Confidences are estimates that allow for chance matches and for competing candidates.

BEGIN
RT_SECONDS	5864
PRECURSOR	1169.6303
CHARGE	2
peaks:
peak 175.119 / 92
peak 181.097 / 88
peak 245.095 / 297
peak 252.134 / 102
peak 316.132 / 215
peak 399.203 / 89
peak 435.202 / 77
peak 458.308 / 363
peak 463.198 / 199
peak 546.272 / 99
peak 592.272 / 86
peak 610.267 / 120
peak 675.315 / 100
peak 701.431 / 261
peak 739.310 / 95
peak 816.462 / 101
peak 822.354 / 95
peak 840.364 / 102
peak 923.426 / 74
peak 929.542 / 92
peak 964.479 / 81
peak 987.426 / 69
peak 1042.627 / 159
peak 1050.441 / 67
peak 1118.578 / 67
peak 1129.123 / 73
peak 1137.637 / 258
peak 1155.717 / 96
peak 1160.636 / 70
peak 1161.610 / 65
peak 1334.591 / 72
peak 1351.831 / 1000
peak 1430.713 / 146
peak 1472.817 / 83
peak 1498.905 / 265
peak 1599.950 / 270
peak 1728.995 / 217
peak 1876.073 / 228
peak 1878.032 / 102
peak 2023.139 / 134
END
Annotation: 1351.831 -> y12 | 458.308 -> y4 | 245.095 -> b2 | 1599.950 -> y14 | 1498.905 -> y13 | 701.431 -> y6 | 1137.637 -> prec-64^2+ | 1876.073 -> y16 | 1728.995 -> y15 | 316.132 -> b3 | 463.198 -> b4 | 1042.627 -> y9 | 2023.139 -> y17 | 610.267 -> b5 | 840.364 -> b7 | 252.134 -> b3-64 | 816.462 -> y7 | 675.315 -> b6-64 | 546.272 -> b5-64 | 1155.717 -> y10 | 739.310 -> b6 | 822.354 -> b7-18 | 929.542 -> y8 | 175.119 -> y1 | 399.203 -> b4-64 | 181.097 -> b2-64 | 923.426 -> b8-64 | 1160.636 -> prec-18^2+ | 987.426 -> b8
Leading candidate: M[Oxidation]PAFFETFPVILIDKDGIIR (99%)
Modified residues: oxidation on M1; Formula: C111H172N24O29S; Error: +0.8 ppm; Share of listed intensity explained: 85%; Cleavages seen: 14 of 19; Taxon: Ectocarpus siliculosus; Precursor neutral mass: 2337.246 Da; Order not shown by the fragments: M1-P2, P9-V10, K15-D16, G17-I19

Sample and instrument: Source organism: Ectocarpus siliculosus. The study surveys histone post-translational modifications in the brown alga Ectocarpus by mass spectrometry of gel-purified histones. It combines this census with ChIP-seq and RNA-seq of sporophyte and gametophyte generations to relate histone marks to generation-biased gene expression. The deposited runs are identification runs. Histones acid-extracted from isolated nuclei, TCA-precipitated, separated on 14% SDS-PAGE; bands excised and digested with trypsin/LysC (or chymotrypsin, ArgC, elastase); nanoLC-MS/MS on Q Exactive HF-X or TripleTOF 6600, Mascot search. Experimental condition: strain: Ec32; material: histones from isolated nuclei; extract: acid-extracted histones, SDS-PAGE gel band, protease digest. The digestion used trypsin. MS/MS on Q Exactive HF-X, fragmentation by HCD.